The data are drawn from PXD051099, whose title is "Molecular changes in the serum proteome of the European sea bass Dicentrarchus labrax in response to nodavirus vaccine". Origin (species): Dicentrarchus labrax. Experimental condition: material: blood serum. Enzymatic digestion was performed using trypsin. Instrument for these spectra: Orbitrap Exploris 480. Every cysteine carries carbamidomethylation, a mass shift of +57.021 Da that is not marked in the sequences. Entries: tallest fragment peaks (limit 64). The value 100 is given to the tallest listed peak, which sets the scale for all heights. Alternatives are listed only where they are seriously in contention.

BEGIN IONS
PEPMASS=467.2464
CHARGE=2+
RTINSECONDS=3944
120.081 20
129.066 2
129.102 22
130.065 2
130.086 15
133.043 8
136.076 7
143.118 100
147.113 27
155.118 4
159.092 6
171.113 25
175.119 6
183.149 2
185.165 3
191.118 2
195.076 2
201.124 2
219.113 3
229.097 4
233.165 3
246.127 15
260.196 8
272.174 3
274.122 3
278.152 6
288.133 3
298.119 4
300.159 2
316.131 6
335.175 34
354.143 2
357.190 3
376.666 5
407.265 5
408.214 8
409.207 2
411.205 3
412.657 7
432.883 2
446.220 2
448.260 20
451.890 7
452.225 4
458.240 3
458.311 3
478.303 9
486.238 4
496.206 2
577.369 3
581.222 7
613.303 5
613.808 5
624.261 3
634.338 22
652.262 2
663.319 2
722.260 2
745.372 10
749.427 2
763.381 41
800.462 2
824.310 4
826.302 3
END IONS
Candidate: GLEWIGMK, 99%
Modifications: none
Theoretical neutral mass: 932.4790 Da
Intensity explained: 64%
Bond coverage: 6 of 7
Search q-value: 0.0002
Measured neutral mass: 932.478 Da
Ions assigned: y1 (147.113), y2 (278.152), y3 (335.175), y4 (448.260), y5 (634.338), y6 (763.381), b2 (171.113), b3 (300.159), b4 (486.238), y1-H2O (129.102), y1-NH3 (130.086), y6-H2O (745.372), a2 (143.118), parent-H2O++ (458.240), internal EW-CO (288.133), internal EW-H2O (298.119), internal EW (316.131), internal WIG (357.190), W immonium (159.092)